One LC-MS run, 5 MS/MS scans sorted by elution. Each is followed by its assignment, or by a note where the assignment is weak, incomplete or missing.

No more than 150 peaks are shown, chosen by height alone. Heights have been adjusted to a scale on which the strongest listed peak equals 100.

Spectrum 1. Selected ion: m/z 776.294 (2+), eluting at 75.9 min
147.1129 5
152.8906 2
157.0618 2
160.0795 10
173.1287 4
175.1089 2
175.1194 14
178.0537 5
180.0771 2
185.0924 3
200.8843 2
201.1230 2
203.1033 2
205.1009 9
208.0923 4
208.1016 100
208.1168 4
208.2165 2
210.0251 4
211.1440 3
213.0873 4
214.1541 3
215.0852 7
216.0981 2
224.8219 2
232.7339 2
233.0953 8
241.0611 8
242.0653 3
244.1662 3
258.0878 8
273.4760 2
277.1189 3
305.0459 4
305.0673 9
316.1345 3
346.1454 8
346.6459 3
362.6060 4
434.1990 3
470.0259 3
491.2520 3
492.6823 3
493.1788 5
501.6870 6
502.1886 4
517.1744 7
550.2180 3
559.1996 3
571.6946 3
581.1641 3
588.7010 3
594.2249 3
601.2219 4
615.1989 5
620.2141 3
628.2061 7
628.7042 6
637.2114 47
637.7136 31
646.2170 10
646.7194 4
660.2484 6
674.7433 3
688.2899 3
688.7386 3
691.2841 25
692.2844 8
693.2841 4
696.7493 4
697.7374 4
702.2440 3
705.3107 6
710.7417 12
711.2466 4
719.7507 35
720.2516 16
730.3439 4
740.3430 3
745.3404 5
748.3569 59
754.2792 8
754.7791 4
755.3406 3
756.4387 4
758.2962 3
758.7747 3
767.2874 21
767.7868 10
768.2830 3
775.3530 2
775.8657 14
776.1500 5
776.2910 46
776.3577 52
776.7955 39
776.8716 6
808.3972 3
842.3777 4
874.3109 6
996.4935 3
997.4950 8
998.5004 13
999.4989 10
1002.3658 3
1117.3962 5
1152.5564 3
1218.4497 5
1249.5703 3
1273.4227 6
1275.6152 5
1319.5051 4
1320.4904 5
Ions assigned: 874.3109: y7; 1002.3658: y8 +Q; 1117.3962: y9 +D; 1218.4497: y10 +T; 1319.5051: y11 +T; 233.0953: b2 +MT; 550.2180: b5 +TTD; 1273.4227: b11; 215.0852: b2-18; 316.1345: b3-18; 205.1009: a2; 767.2874: prec-18^2; 776.2910: prec^2; 767.7868: prec-18^2 M+1; 768.2830: prec-18^2 M+2; 776.7955: prec^2 M+1
Likeliest peptide: MTTTDQANC(+57.02)PDFL and a calcium ion in place of two protons (+37.947 Da), position not fixed by the fragments
Est. probability: 40%
Close rivals: none

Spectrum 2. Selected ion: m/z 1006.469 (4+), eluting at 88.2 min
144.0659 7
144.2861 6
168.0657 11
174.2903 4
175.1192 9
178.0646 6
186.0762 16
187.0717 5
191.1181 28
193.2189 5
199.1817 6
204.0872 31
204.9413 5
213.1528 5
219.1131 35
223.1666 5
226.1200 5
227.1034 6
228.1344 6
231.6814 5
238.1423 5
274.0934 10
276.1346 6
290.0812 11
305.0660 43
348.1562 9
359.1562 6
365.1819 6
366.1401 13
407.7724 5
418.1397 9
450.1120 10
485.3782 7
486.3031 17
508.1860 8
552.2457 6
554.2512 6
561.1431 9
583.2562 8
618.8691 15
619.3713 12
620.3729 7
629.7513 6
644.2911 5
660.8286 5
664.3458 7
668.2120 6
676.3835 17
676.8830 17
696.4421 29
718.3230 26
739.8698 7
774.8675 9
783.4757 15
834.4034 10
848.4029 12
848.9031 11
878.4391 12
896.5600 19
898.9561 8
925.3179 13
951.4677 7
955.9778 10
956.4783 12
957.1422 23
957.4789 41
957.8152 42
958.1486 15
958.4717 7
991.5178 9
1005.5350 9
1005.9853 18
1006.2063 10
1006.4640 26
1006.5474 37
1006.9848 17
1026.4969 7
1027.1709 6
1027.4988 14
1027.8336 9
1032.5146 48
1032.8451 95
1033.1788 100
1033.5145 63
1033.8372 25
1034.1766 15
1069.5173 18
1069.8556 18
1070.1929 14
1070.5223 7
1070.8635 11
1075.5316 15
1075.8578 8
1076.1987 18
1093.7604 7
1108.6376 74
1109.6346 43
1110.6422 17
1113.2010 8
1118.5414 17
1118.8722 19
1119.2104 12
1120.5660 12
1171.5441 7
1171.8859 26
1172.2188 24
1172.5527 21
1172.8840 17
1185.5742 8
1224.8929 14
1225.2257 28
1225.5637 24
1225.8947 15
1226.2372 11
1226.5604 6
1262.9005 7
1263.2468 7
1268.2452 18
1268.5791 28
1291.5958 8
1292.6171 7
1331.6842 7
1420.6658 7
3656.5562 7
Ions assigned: 175.1192: y1 +R; 486.3031: y4 +PLT; 696.4421: y6 +PL; 783.4757: y7 +S; 896.5600: y8 +L; 1108.6376: y10 +PD; 618.8691: y11^2 +K; 676.3835: y12^2 +D; 898.9561: y16^2; 955.9778: y17^2 +N; 957.1422: y25^3; 1032.5146: y27^3 +PE; 1171.5441: y30^3 +C(+57.02)EQ; 1224.8929: y31^3 +C(+57.02); 1291.5958: y33^3 +AE; 219.1131: b2 +FA; 348.1562: b3 +E; 508.1860: b4 +C(+57.02); 668.2120: b5 +C(+57.02); 925.3179: b7 +EQ; 191.1181: a2; 359.1562: int DDK; 418.1397: int C(+57.02)EQ; 450.1120: int EC(+57.02)C(+57.02); 619.3713: y11^2 M+1; 676.8830: y12^2 M+1; 956.4783: y17^2 M+1; 957.4789: y25^3 M+1; 957.8152: y25^3 M+2; 958.1486: y25^3 M+3; 1032.8451: y27^3 M+1; 1033.1788: y27^3 M+2; 1033.5145: y27^3 M+3; 1109.6346: y10 M+1; 1110.6422: y10 M+2; 1171.8859: y30^3 M+1; 1172.2188: y30^3 M+2; 1172.5527: y30^3 M+3; 1225.2257: y31^3 M+1; 1225.5637: y31^3 M+2; 1225.8947: y31^3 M+3
Likeliest peptide: FAEC(+57.02)C(+57.02)EQPEPFRGEC(+57.02)IVNSENDDKPDLSPLPLTR as its M+3 isotope
Est. probability: 99%
Close rivals: none
Protein match: Albumin superfamily member 1 (Albfm1, F8VQ07)

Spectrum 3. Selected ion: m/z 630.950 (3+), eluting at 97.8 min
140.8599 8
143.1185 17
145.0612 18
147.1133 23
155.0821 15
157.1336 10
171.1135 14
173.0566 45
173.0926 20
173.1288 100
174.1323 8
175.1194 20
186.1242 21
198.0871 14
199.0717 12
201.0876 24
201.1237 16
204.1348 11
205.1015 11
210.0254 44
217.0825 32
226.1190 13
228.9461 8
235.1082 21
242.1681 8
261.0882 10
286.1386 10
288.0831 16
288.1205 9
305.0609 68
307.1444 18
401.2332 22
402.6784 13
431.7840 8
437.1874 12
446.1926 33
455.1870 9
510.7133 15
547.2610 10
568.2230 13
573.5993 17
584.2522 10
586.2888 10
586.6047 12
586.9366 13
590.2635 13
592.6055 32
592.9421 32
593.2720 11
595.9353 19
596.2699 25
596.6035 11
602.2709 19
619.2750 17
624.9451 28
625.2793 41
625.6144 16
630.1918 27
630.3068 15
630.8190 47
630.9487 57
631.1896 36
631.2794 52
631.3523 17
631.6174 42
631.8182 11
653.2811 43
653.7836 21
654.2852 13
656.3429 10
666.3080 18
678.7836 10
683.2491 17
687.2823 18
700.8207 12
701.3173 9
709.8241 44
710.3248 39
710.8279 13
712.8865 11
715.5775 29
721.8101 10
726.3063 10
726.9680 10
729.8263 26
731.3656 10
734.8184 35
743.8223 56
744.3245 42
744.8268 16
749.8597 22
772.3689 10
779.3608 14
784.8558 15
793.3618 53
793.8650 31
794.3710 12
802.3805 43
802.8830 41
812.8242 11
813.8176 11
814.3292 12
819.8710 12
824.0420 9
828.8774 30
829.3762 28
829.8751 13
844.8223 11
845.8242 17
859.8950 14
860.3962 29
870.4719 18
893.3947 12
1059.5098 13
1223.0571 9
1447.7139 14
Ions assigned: 802.3805: y15^2; 859.8950: y16^2 +D; 573.5993: y16^3; 592.6055: y17^3 +G; 173.0566: b2 +DG; 288.0831: b3 +D; 586.2888: b6 +GKI; 455.1870: b9^2 +GVE(+37.95); 687.2823: b13^2; 743.8223: b14^2 +L; 793.3618: b15^2 +V; 828.8774: b16^2 +A; 893.3947: b17^2 +E; 217.0825: y2-18; 288.1205: y3-18; 734.8184: b14-18^2; 784.8558: b15-17^2; 819.8710: b16-18^2; 145.0612: a2; 624.9451: prec-18^3; 625.2793: prec-17^3; 630.9487: prec^3; 592.9421: y17^3 M+1; 593.2720: y17^3 M+2; 625.6144: prec-17^3 M+1; 631.2794: prec^3 M+1; 631.6174: prec^3 M+2; 744.3245: b14^2 M+1; 744.8268: b14^2 M+2; 793.8650: b15^2 M+1; 794.3710: b15^2 M+2; 802.8830: y15^2 M+1; 829.3762: b16^2 M+1; 829.8751: b16^2 M+2
Likeliest peptide: DGDGKIGVEEFSTLVAES with a calcium ion in place of two protons (+37.947 Da) (unlocalised)
Est. probability: 90%
Close rivals: none
Protein match: Parvalbumin alpha (Pvalb, P32848)

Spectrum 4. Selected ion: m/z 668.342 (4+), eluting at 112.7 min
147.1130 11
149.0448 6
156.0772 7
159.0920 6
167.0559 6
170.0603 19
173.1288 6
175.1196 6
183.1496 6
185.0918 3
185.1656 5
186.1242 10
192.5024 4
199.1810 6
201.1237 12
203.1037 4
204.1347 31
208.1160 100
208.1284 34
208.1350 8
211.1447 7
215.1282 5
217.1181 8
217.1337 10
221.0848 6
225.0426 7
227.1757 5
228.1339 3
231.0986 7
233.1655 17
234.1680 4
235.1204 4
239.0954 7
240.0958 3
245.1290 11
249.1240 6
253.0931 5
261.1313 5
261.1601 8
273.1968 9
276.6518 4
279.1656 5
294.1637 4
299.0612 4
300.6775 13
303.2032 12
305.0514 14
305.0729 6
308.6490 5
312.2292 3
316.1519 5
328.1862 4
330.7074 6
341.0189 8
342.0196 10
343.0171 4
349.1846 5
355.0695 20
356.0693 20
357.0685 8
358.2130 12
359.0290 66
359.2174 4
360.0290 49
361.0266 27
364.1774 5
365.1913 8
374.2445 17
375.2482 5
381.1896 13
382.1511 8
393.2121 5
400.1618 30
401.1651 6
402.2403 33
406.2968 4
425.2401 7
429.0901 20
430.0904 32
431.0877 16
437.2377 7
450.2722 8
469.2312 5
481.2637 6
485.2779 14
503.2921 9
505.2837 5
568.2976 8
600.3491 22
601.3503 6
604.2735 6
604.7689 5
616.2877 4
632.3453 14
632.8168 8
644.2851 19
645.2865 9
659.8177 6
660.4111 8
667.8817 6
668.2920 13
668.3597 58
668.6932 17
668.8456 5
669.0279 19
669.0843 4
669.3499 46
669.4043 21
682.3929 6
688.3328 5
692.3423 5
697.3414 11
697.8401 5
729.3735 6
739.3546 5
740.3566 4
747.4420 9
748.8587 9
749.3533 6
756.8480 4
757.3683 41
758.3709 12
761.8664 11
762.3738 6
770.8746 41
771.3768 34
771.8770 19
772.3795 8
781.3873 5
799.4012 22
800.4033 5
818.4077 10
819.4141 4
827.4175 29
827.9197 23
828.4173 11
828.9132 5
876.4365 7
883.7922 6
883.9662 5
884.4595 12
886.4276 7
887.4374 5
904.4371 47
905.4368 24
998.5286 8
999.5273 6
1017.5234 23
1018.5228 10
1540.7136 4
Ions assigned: none
Likeliest peptide: not identified

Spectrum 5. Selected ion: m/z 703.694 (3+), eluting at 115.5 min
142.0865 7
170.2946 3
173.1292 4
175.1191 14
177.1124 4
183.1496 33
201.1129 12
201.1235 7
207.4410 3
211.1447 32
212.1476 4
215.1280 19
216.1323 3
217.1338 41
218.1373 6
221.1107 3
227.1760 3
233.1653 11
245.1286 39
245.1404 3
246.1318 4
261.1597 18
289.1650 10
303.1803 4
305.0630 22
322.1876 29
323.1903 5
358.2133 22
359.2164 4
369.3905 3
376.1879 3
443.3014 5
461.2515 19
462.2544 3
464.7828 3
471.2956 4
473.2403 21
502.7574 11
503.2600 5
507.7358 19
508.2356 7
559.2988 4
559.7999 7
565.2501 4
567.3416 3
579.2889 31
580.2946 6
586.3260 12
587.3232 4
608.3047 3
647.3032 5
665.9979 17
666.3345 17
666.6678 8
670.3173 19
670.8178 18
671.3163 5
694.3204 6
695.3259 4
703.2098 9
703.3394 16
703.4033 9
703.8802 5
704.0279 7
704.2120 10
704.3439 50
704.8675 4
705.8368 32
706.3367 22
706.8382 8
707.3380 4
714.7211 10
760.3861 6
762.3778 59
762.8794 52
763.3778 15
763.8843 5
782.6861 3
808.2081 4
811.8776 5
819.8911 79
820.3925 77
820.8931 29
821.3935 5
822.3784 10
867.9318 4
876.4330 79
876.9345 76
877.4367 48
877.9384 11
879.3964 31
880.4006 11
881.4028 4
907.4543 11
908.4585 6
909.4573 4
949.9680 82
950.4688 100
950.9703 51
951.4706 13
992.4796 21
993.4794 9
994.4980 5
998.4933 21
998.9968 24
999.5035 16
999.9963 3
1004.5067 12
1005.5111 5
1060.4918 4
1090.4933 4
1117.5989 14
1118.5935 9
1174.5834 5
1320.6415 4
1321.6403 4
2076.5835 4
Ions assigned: 175.1191: y1 +R; 322.1876: y2 +F; 579.2889: y4 +QE; 694.3204: y5 +D; 822.3784: y7 +GA; 879.3964: y8 +G; 992.4796: y9 +I; 565.2501: y10^2 +D(+21.98); 670.3173: y12^2 +PL; 705.8368: y13^2 +A; 762.3778: y14^2 +I; 819.8911: y15^2 +D; 876.4330: y16^2 +L; 949.9680: y17^2 +F; 998.4933: y18^2 +P; 665.9979: y18^3; 211.1447: b2 +LP; 358.2133: b3 +F; 471.2956: b4 +L; 586.3260: b5 +D; 1117.5989: b10; 183.1496: a2; 443.3014: a4; 217.1338: int PF-28; 233.1653: int FL-28; 245.1286: int PF; 261.1597: int FL; 376.1879: int FLD; 473.2403: int PFLD; 212.1476: b2 M+1; 218.1373: int PF-28 M+1; 246.1318: int PF M+1; 323.1903: y2 M+1; 359.2164: b3 M+1; 580.2946: y4 M+1; 666.3345: y18^3 M+1; 666.6678: y18^3 M+2; 670.8178: y12^2 M+1; 671.3163: y12^2 M+2; 695.3259: y5 M+1; 706.3367: y13^2 M+1; 706.8382: y13^2 M+2; 707.3380: y13^2 M+3; 762.8794: y14^2 M+1; 763.3778: y14^2 M+2; 763.8843: y14^2 M+3; 820.3925: y15^2 M+1; 820.8931: y15^2 M+2; 821.3935: y15^2 M+3; 876.9345: y16^2 M+1; 877.4367: y16^2 M+2; 877.9384: y16^2 M+3; 880.4006: y8 M+1; 881.4028: y8 M+2; 950.4688: y17^2 M+1; 950.9703: y17^2 M+2; 951.4706: y17^2 M+3; 993.4794: y9 M+1; 998.9968: y18^2 M+1; 999.5035: y18^2 M+2; 999.9963: y18^2 M+3; 1118.5935: b10 M+1
Likeliest peptide: LPFLDIAPLDIGGADQEFR + a sodium ion in place of a proton (+21.982 Da) (site open)
Est. probability: 90%
Close rivals: none
Protein match: Collagen alpha-2(I) chain (Col1a2, Q01149)

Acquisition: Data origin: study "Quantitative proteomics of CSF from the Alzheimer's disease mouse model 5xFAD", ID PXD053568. The sample originates from Mus musculus. Conditions of this sample: material: cerebrospinal fluid. The digestion used trypsin. Which instrument and fragmentation? Q Exactive HF and HCD.